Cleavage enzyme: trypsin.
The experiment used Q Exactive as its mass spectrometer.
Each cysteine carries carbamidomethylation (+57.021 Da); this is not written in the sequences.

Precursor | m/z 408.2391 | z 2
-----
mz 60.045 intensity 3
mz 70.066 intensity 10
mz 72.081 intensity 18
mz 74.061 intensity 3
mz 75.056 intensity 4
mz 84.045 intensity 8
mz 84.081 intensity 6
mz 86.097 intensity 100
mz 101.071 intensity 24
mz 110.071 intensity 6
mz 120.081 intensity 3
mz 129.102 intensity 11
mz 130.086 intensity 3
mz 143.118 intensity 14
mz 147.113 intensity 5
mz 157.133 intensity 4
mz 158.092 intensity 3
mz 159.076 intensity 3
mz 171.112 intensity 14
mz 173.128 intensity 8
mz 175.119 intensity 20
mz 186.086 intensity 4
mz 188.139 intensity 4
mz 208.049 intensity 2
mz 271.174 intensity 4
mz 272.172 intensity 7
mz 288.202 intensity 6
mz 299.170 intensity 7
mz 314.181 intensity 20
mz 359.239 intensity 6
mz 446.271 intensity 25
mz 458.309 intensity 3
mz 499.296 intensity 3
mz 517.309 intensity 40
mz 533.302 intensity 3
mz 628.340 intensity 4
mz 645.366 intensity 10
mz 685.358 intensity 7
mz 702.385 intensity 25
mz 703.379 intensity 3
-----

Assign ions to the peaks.
86.097 imm. L/I
517.309 y5+
702.385 y7+
446.271 y4+
101.071 imm. Q
314.181 y6-H2O++
175.119 y1+
171.112 b2+
143.118 a2+
645.366 y6+
84.045 imm. Q-NH3
299.170 b3+
685.358 y7-NH3+
288.202 y2+
359.239 y3+
271.174 a3+
628.340 y6-NH3+
186.086 int GQ
158.092 y1-NH3+
159.076 int AS
60.045 imm. S
499.296 y5-H2O+

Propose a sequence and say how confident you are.
LGQASALR
Estimated confidence: 0.99
Competing matches: none close

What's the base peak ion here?
For m/z 86.097, the assignment is imm. L/I: the immonium ion of leucine or isoleucine.

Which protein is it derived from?
NADH-quinone oxidoreductase (RAM_02695, A0A9R0NR27), residues 700 to 707.